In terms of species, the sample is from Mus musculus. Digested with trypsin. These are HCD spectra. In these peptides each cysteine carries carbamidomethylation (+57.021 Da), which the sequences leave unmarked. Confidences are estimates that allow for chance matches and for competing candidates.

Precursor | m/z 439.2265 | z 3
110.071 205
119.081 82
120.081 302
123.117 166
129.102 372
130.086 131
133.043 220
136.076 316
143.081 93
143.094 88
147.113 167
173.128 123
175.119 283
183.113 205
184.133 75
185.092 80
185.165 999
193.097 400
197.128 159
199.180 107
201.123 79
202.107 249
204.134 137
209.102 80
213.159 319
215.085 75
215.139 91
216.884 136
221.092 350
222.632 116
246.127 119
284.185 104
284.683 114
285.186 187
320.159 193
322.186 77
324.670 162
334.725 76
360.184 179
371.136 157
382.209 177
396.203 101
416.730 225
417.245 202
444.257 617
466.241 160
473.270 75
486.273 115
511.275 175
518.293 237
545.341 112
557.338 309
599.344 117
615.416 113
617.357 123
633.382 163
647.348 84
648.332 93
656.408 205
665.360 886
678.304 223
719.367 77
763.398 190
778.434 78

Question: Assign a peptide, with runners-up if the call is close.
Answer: [Gln->pyro-Glu]-QVCLLAHAHGAR (99%)

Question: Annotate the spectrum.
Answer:
  175.12 y1
  511.28 y5
  648.33 y6
  324.67 y6++
  719.37 y7
  360.18 y7++
  416.73 y8++
  473.27 y9++
  371.14 b3
  193.10 b2-H2O
  183.11 a2
  110.07 Imm-H
  133.04 Imm-C(cam)